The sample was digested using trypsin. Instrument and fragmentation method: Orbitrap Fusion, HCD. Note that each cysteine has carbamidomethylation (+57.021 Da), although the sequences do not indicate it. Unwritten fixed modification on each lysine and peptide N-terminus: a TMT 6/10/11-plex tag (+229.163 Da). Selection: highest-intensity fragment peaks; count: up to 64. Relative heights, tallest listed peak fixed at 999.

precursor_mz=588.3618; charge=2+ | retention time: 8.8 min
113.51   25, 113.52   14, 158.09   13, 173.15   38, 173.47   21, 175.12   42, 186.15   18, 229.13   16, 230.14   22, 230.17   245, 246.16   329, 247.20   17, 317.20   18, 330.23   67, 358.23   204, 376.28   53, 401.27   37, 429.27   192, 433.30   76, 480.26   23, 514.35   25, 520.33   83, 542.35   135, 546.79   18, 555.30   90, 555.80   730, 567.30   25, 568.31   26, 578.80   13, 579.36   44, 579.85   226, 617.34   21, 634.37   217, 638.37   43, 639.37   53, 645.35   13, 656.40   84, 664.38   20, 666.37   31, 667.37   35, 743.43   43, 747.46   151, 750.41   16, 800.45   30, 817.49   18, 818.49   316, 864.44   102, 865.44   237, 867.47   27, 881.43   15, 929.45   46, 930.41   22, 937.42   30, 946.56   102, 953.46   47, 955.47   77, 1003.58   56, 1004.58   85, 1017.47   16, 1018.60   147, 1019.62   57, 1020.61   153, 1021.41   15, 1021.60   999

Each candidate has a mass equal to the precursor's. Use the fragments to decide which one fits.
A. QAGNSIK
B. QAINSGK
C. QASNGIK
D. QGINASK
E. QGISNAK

Pick B, QAINSGK. b and y ions that find a matching peak: 6 for A, 12 for B, 6 for C, 4 for D and 4 for E.

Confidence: high, 99%
Peak assignments:
  230.17 intact tag
  330.23 a1
  358.23 b1
  376.28 y1
  401.27 a2
  429.27 b2
  433.30 y2
  514.35 a3
  520.33 y3
  542.35 b3
  579.36 precursor-H2O^2+
  579.85 precursor-NH3^2+
  634.37 y4
  639.37 b4-NH3
  656.40 b4
  743.43 b5
  747.46 y5
  800.45 b6
  818.49 y6